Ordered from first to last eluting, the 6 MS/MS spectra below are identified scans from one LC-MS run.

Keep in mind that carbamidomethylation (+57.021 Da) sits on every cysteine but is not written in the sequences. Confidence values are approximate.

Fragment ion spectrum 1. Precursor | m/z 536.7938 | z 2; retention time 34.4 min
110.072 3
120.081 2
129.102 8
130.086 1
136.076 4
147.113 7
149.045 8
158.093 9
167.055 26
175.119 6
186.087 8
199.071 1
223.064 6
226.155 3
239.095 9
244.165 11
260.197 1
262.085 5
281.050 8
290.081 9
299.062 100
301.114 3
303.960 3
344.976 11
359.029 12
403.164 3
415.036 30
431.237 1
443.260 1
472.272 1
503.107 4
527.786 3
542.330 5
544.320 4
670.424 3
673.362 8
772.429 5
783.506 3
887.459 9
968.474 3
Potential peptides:
1. CEIKVAQPK - high
Explained intensity: 18%; Precursor neutral mass: 1071.573 Da
Peak annotations:
110.072 3 ?
120.081 2 ?
129.102 8 y1-H2O
130.086 1 y1-NH3
136.076 4 ?
147.113 7 y1
149.045 8 ?
158.093 9 ?
167.055 26 ?
175.119 6 ?
186.087 8 ?
199.071 1 ?
223.064 6 ?
226.155 3 y2-H2O
239.095 9 ?
244.165 11 y2
260.197 1 ?
262.085 5 a2
281.050 8 ?
290.081 9 b2
299.062 100 ?
301.114 3 ?
303.960 3 ?
344.976 11 ?
359.029 12 ?
403.164 3 b3
415.036 30 ?
431.237 1 ?
443.260 1 y4
472.272 1 ?
503.107 4 ?
527.786 3 precursor-H2O^2
542.330 5 y5
544.320 4 ?
670.424 3 y6
673.362 8 ?
772.429 5 ?
783.506 3 y7
887.459 9 ?
968.474 3 ?

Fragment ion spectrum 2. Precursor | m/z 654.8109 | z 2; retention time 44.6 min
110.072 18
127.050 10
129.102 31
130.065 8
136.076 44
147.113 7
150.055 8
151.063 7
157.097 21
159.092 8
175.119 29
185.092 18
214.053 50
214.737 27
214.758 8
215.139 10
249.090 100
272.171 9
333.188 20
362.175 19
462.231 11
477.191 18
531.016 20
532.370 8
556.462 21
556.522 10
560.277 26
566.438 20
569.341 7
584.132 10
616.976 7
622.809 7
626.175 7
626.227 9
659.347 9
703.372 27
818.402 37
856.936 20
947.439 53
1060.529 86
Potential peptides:
1. TM(+15.99)LEDQLEGTR - very high
Explained intensity: 47%; Protein match: Girdin (Ccdc88a, Q5SNZ0); Protein positions: 361-371; Organism: Mus musculus; Precursor neutral mass: 1307.607 Da
Peak annotations:
110.072 18 ?
127.050 10 ?
129.102 31 ?
130.065 8 ?
136.076 44 ?
147.113 7 ?
150.055 8 ?
151.063 7 ?
157.097 21 ?
159.092 8 ?
175.119 29 y1
185.092 18 b2-CH4SO
214.053 50 ?
214.737 27 ?
214.758 8 ?
215.139 10 ?
249.090 100 b2
272.171 9 ?
333.188 20 y3
362.175 19 b3
462.231 11 y4
477.191 18 ?
531.016 20 ?
532.370 8 ?
556.462 21 ?
556.522 10 ?
560.277 26 ?
566.438 20 ?
569.341 7 ?
584.132 10 ?
616.976 7 ?
622.809 7 precursor-CH4SO^2
626.175 7 ?
626.227 9 ?
659.347 9 ?
703.372 27 y6
818.402 37 y7
856.936 20 ?
947.439 53 y8
1060.529 86 y9

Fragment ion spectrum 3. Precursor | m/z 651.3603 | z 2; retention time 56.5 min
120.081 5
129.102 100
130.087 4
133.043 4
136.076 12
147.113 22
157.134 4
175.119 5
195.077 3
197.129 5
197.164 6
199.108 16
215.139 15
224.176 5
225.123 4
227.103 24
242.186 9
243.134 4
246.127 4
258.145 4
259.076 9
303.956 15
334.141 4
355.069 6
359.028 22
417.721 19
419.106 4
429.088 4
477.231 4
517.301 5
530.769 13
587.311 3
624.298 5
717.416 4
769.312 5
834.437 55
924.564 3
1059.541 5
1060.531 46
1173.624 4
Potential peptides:
1. KLPEPLFTNDK - very high
Explained intensity: 60%; Protein match: Rho GTPase-activating protein 21 (Arhgap21, Q6DFV3); Protein positions: 1223-1233; Organism: Mus musculus; Precursor neutral mass: 1300.706 Da
Peak annotations:
120.081 5 F immonium
129.102 100 y1-H2O
130.087 4 y1-NH3
133.043 4 ?
136.076 12 ?
147.113 22 y1
157.134 4 ?
175.119 5 ?
195.077 3 ?
197.129 5 ?
197.164 6 ?
199.108 16 ?
215.139 15 ?
224.176 5 b2-H2O
225.123 4 ?
227.103 24 ?
242.186 9 b2
243.134 4 ?
246.127 4 ?
258.145 4 ?
259.076 9 ?
303.956 15 ?
334.141 4 ?
355.069 6 ?
359.028 22 ?
417.721 19 y7^2
419.106 4 ?
429.088 4 ?
477.231 4 y4
517.301 5 ?
530.769 13 y9^2
587.311 3 y10^2
624.298 5 y5
717.416 4 ?
769.312 5 ?
834.437 55 y7
924.564 3 ?
1059.541 5 ?
1060.531 46 y9
1173.624 4 y10

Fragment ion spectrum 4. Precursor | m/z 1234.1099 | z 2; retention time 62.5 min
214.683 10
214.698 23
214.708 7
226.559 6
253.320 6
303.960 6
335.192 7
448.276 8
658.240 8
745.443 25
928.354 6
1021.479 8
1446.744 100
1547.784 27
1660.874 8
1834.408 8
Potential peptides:
1. NSSSSGSSLLTPQSSSTNPSLLTSK - high
Explained intensity: 69%; Protein match: CDKN2A-interacting protein (Cdkn2aip, Q8BI72); Protein positions: 330-354; Organism: Mus musculus; Precursor neutral mass: 2466.205 Da
Peak annotations:
214.683 10 ?
214.698 23 ?
214.708 7 ?
226.559 6 ?
253.320 6 ?
303.960 6 ?
335.192 7 y3
448.276 8 y4
658.240 8 ?
745.443 25 y7
928.354 6 ?
1021.479 8 b11
1446.744 100 y14
1547.784 27 y15
1660.874 8 y16
1834.408 8 ?

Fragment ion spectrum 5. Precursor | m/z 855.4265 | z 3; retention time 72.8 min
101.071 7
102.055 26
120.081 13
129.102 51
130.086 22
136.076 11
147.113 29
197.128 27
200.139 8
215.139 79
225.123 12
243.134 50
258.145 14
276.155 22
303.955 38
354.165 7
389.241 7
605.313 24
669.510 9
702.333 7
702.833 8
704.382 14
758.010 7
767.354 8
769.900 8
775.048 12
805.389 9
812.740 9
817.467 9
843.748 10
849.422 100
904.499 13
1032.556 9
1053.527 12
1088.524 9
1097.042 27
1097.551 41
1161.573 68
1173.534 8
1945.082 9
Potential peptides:
1. ELESSEDRLDKTEQSLVSELEK - very high
Explained intensity: 78%; Protein match: Leucine zipper protein 1 (Luzp1, Q8R4U7); Protein positions: 164-185; Organism: Mus musculus; Precursor neutral mass: 2563.258 Da
Peak annotations:
101.071 7 Q immonium
102.055 26 a1
120.081 13 ?
129.102 51 y1-H2O
130.086 22 y1-NH3
136.076 11 ?
147.113 29 y1
197.128 27 ?
200.139 8 ?
215.139 79 a2
225.123 12 b2-H2O
243.134 50 b2
258.145 14 y2-H2O
276.155 22 y2
303.955 38 ?
354.165 7 b3-H2O
389.241 7 y3
605.313 24 y5
669.510 9 ?
702.333 7 b12^2
702.833 8 b12^2 M+1
704.382 14 y6
758.010 7 ?
767.354 8 ?
769.900 8 ?
775.048 12 ?
805.389 9 ?
812.740 9 ?
817.467 9 y7
843.748 10 ?
849.422 100 precursor-H2O^3
904.499 13 y8
1032.556 9 y9
1053.527 12 y18^2
1088.524 9 b19^2
1097.042 27 y19^2
1097.551 41 y19^2 M+1
1161.573 68 y20^2
1173.534 8 ?
1945.082 9 ?

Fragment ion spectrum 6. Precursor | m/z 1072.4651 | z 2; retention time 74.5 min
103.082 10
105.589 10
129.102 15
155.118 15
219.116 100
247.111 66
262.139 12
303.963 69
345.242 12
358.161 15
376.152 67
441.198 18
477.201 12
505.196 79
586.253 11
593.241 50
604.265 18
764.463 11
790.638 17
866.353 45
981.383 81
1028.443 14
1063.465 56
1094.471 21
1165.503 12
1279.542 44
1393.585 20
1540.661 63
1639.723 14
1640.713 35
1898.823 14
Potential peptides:
1. M(+15.99)VEEVFNNAIDCLSDEDK - very high
Explained intensity: 80%; Precursor neutral mass: 2142.916 Da
Peak annotations:
103.082 10 ?
105.589 10 ?
129.102 15 y1-H2O
155.118 15 ?
219.116 100 a2
247.111 66 b2
262.139 12 y2
303.963 69 ?
345.242 12 ?
358.161 15 internal VEE
376.152 67 b3
441.198 18 b4-CH4SO
477.201 12 a4
505.196 79 b4
586.253 11 b5-H2O
593.241 50 y5
604.265 18 b5
764.463 11 ?
790.638 17 ?
866.353 45 y7
981.383 81 y8
1028.443 14 ?
1063.465 56 precursor-H2O^2
1094.471 21 y9
1165.503 12 y10
1279.542 44 y11
1393.585 20 y12
1540.661 63 y13
1639.723 14 y14
1640.713 35 ?
1898.823 14 ?

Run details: The sample is from Mus musculus. The study seeks RNA-binding proteins that prefer m6A-modified RNA, using a biotinylated RNA bait from a known m6A site in the Dlg4 (PSD-95) mRNA 3'-UTR. Lysates of a mouse hippocampal cell line were pulled down with m6A-RNA, unmodified A-RNA or no RNA, and the eluates were compared by proteomics. Experimental condition: strain: mHippoE-2; material: hippocampal cell line lysate; extract: RNA pulldown, streptavidin-agarose, biotin elution. Proteins were digested with trypsin. Instrument: Q Exactive HF.